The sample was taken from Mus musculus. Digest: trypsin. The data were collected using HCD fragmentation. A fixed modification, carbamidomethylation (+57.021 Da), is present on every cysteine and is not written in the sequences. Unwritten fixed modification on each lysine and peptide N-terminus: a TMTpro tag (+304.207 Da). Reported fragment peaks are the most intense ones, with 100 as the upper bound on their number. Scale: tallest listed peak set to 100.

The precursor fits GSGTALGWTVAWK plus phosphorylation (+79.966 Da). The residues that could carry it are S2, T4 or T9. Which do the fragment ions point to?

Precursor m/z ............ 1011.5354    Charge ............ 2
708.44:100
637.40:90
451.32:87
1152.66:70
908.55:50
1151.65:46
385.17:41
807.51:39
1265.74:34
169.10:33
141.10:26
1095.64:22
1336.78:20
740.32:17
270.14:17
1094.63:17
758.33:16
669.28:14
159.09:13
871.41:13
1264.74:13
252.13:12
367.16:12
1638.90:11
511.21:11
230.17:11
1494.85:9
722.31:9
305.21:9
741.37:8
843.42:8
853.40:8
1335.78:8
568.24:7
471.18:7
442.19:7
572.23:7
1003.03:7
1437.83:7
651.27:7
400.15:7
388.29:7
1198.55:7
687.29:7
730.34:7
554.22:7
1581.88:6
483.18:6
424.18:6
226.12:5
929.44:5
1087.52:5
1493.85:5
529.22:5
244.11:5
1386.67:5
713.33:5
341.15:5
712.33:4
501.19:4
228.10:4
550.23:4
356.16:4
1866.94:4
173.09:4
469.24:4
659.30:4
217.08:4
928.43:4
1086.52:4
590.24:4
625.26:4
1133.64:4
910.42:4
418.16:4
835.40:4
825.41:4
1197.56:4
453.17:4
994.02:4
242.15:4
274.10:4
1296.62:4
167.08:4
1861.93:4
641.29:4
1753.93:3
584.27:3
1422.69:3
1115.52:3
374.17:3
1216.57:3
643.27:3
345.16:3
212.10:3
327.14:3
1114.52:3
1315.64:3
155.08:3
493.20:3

The modified site is S2, giving GS(ph)GTALGWTVAWK. The fragment evidence, b2 at 529.22 and y11 at 1493.85, agrees with S2 but not with T4. S2, not T9, is consistent with y5 at 908.55, y6 at 1094.63 and y7 at 1151.65.

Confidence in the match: 99%
Assignments: 451.32 is y1; 637.40 is y2; 708.44 is y3; 807.51 is y4; 908.55 is y5; 1094.63 is y6; 1151.65 is y7; 1264.74 is y8; 1335.78 is y9; 1493.85 is y11; 529.22 is b2; 687.29 is b4; 758.33 is b5; 871.41 is b6; 928.43 is b7; 1114.52 is b8; 1133.64 is y7-H2O; 511.21 is b2-H2O; 568.24 is b3-H2O; 669.28 is b4-H2O; 740.32 is b5-H2O; 853.40 is b6-H2O; 910.42 is b7-H2O; 1197.56 is b9-H2O; 1296.62 is b10-H2O; 1003.03 is prec-NH3 2+; 155.08 is internal-TA-H2O; 173.09 is internal-TA; 242.15 is internal-ALG; 244.11 is internal-GW; 327.14 is internal-GWT-H2O; 345.16 is internal-GWT; 159.09 is imm W; 305.21 is tag ion; 1095.64 is y6 isotope; 1115.52 is b8 isotope